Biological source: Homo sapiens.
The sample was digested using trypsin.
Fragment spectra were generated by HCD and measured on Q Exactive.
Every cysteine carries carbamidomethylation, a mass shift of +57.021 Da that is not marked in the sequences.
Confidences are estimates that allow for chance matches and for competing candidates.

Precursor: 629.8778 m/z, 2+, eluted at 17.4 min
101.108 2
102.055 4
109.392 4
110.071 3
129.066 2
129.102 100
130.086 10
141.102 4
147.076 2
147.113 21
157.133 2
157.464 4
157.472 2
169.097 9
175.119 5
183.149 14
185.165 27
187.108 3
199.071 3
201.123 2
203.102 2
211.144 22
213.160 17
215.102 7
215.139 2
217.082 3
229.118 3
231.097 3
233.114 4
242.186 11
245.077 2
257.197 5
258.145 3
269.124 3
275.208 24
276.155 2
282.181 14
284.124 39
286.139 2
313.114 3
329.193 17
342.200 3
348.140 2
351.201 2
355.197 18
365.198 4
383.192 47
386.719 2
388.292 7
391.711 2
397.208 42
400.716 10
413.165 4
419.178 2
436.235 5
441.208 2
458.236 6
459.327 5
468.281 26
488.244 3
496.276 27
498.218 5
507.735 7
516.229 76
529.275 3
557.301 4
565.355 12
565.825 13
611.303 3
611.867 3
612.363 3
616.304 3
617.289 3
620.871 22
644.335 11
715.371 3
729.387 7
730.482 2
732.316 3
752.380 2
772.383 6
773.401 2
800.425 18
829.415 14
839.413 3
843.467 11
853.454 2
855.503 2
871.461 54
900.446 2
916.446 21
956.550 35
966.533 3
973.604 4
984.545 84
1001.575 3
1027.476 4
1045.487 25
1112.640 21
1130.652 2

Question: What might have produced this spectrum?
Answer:
1. ERSGVSLAALKK (prob. 0.99)

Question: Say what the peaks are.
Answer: y1 147.113, y2 275.208, y3 388.292, y4 459.327, y7 730.482, y10 973.604, y11 2+ 565.355, b5 529.275, b6 616.304, b7 729.387, b7 2+ 365.198, b8 800.425, b8 2+ 400.716, b9 871.461, b9 2+ 436.235, b10 984.545, b11 1112.640, y1-H2O 129.102, y1-NH3 130.086, y2-H2O 257.197, b2-NH3 269.124, b8-H2O 2+ 391.711, b9-H2O 853.454, b10-H2O 966.533, a1 102.055, a9 843.467, a10 956.550, parent-H2O 2+ 620.871, imm K 101.108